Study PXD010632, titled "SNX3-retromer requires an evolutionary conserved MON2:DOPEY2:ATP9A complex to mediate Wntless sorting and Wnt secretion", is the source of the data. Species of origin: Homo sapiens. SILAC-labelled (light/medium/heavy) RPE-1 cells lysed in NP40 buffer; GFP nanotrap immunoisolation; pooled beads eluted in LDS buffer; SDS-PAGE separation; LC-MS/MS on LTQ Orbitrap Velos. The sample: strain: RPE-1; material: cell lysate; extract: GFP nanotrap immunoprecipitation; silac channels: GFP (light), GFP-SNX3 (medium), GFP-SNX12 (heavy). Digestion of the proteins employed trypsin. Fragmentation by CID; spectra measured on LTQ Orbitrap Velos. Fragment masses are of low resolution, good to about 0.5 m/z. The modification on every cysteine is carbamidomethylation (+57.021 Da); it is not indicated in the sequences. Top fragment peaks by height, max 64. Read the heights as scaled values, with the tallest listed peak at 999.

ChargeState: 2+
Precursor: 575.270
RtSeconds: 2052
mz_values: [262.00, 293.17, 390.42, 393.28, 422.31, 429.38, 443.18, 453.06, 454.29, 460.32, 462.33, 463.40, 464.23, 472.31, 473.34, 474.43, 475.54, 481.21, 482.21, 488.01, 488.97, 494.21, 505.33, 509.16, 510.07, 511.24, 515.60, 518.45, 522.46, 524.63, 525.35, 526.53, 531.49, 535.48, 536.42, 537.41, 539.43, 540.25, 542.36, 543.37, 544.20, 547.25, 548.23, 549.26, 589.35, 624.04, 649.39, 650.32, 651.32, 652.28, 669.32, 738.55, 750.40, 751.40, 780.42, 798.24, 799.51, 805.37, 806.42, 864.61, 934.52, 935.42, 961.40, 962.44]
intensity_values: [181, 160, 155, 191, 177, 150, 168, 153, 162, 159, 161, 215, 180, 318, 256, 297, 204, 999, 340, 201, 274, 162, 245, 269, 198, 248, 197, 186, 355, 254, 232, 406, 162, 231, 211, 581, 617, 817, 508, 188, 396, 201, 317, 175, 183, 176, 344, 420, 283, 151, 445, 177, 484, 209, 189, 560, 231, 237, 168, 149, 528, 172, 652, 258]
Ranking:
1. TSYEEFTHK[Label:13C(6)15N(2)], probability 99%
PTMs: a heavy SILAC label on K9 | Chemical formula: C45[13C]6H72N10[15N]2O18 | Explained intensity: 21% | Bonds covered: 5 of 8 | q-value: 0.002 | Observed mass: 1148.525 Da
Peak assignments: y3 = 393.28; b4 or y7(2+) = 481.21; y4 = 540.25; y5 = 669.32; y6 = 798.24; y7 = 961.40; y7 iso1 = 962.44